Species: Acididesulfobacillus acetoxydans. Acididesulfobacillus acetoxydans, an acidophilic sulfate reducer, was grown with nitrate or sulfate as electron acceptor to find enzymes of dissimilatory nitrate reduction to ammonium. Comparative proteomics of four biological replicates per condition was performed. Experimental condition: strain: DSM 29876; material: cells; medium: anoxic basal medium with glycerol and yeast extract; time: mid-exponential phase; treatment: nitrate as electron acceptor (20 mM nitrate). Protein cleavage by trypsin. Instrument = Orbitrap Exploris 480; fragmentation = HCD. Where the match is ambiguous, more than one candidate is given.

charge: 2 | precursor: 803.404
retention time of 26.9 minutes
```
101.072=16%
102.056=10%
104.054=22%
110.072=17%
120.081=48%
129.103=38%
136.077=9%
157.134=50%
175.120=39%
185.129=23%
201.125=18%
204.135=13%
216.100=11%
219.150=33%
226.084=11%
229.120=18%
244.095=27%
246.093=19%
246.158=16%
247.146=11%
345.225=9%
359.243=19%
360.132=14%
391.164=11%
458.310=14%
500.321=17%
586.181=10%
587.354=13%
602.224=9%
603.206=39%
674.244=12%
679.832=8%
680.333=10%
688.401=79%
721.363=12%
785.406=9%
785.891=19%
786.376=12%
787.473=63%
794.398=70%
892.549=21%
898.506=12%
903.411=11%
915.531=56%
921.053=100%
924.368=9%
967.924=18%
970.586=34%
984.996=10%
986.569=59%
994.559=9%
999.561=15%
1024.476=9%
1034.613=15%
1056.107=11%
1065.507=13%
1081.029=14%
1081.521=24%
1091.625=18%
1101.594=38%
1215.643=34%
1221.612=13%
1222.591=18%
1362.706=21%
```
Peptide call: QDFNDAQVTEVLAR (confidence 99%)
Formula: C68H108N20O25
Bond coverage: 12 of 13
Organism: Acididesulfobacillus acetoxydans
Precursor neutral mass: 1604.793 Da
Order taken from the database: Q1-D2
Ion assignments: {"y1+": 175.120, "y2+": 246.158, "y3+": 359.243, "y4+": 458.310, "y5+": 587.354, "y6+": 688.401, "y7+": 787.473, "y8+": 915.531, "y9+": 986.569, "y10+": 1101.594, "y11+": 1215.643, "y12+": 1362.706, "b2+": 244.095, "b3+": 391.164, "y8-NH3+": 898.506, "b2-H2O+": 226.084, "b5-H2O+": 602.224, "b5-NH3+": 603.206, "b6-NH3+": 674.244, "a1+": 101.072, "a2+": 216.100, "precursor-H2O++": 794.398, "int(LA-CO)": 157.134, "int(LA)": 185.129, "int(VT)": 201.125, "int(EV)": 229.120, "imm E": 102.056, "imm F": 120.081}